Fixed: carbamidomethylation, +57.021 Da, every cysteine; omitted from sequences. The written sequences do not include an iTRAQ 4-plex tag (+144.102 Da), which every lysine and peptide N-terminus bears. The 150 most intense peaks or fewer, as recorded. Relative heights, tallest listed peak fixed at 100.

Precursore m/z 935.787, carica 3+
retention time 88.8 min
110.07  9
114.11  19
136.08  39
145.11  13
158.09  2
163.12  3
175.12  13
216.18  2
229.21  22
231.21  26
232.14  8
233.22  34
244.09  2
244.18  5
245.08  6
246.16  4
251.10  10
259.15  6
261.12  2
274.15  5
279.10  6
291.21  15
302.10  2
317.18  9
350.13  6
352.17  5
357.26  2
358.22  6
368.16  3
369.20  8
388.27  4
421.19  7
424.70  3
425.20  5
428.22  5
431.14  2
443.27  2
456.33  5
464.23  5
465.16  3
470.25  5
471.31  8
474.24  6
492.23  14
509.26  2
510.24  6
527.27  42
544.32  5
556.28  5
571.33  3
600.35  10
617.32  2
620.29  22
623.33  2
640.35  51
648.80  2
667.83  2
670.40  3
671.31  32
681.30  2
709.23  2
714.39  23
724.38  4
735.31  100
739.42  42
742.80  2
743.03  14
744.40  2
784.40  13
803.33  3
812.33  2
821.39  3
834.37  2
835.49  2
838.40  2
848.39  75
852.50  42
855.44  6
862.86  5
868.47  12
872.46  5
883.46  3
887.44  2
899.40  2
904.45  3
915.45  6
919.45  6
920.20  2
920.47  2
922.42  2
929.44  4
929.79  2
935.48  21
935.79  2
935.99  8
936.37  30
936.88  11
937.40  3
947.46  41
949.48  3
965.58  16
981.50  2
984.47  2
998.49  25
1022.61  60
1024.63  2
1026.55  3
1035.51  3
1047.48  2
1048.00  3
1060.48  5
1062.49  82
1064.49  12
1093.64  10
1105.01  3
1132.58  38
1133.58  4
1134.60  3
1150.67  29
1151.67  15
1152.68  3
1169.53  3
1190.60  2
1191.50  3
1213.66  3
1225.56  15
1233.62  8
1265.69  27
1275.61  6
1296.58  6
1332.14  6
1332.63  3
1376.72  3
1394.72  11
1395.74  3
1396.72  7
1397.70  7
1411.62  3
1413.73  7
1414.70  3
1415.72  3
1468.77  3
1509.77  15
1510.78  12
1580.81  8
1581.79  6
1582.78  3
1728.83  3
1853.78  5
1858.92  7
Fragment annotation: {"175.12": "y1", "232.14": "y2", "369.20": "y3", "470.25": "y4", "527.27": "y5", "640.35": "y6", "739.42": "y7", "852.50": "y8", "965.58": "y9", "1022.61": "y10", "1093.64": "y11", "1150.67": "y12", "1265.69": "y13", "1394.72": "y14", "1509.77": "y15", "1580.81": "y16", "1858.92": "y18", "274.15": "b1", "421.19": "b2", "492.23": "b3", "620.29": "b4", "735.31": "b5", "848.39": "b6", "947.46": "b7", "1062.49": "b8", "1225.56": "b9", "1296.58": "b10", "1411.62": "b11", "158.09": "y1-NH3", "352.17": "y3-NH3", "509.26": "y5-H2O", "510.24": "y5-NH3", "623.33": "y6-NH3", "835.49": "y8-NH3", "1376.72": "y14-H2O", "428.22": "b3-CH4SO", "556.28": "b4-CH4SO", "671.31": "b5-CH4SO", "784.40": "b6-CH4SO", "883.46": "b7-CH4SO", "929.44": "b7-H2O", "998.49": "b8-CH4SO", "246.16": "a1", "464.23": "a3", "929.79": "prec-H2O+++", "935.79": "prec+++", "244.09": "internal QD", "245.08": "internal DE", "251.10": "internal DY-CO", "279.10": "internal DY", "302.10": "internal EN[Deamidated]G", "350.13": "internal DYA", "431.14": "internal ADEN[Deamidated]", "465.16": "internal DYAD", "110.07": "immonium H", "136.08": "immonium Y", "145.11": "tag ion", "114.11": "reporter", "1510.78": "y15 M+1"}
Matches:
  EM[Oxidation]AQDLVDYADEN[Deamidated]GAGLLVLGTHGR | 0.99
Modifications: oxidation on M2 and deamidation on N13; Formula: C116[13C]3H189N32[15N]O43S; Explained intensity: 64%; Bonds covered: 24 of 24; Order not fixed by the main ion series: none

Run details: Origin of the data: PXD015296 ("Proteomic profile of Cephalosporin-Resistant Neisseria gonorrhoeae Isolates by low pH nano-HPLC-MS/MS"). The origin of the sample is Neisseria gonorrhoeae. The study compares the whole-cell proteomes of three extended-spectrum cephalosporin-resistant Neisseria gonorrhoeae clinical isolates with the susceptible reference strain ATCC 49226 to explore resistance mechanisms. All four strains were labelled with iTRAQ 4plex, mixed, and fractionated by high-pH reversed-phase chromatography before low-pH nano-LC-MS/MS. For digestion, trypsin was used. Acquisition was done on Q Exactive.